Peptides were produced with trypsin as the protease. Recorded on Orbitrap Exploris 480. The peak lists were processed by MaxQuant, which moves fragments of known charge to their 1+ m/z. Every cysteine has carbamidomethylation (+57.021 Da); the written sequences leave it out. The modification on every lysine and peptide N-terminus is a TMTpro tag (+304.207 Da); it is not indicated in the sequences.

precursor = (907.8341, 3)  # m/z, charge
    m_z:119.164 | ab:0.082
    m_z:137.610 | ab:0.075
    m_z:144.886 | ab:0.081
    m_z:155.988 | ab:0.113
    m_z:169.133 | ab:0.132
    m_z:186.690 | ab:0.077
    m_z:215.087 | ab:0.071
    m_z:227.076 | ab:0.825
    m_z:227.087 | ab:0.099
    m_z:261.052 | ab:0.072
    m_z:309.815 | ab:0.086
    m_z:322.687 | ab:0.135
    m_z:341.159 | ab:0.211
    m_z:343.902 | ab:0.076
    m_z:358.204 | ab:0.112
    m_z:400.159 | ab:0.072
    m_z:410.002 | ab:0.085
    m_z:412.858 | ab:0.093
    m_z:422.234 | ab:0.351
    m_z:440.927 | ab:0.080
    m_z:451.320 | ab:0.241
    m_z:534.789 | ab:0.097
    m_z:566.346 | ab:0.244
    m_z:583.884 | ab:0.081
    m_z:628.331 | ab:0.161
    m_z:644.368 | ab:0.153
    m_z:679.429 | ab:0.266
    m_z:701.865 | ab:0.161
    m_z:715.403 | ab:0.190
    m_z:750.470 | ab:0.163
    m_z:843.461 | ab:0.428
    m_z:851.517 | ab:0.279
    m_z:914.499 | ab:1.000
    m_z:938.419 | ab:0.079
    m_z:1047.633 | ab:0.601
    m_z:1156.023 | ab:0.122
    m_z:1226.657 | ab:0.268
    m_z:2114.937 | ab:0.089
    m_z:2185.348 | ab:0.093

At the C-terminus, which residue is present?
That is lysine (K).

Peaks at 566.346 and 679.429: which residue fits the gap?
The spacing of 113.083 matches leucine or isoleucine (L/I), whose residue mass is 113.084.

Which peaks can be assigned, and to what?
b_3++ = 322.687 | internal-PGW = 341.159 | b_4++ = 358.204 | b_5++ = 422.234 | y_1+ = 451.320 | b_8++ = 534.789 | y_2+ = 566.346 | b_3+ = 644.368 | y_3+ = 679.429 | b_4+ = 715.403 | y_4+ = 750.470 | b_5+ = 843.461 | y_5+ = 851.517 | b_6+ = 914.499 | y_7+ = 1047.633

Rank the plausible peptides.
* TTHAQAPGWFTTAPVTAIDK - 99%

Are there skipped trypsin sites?
Zero.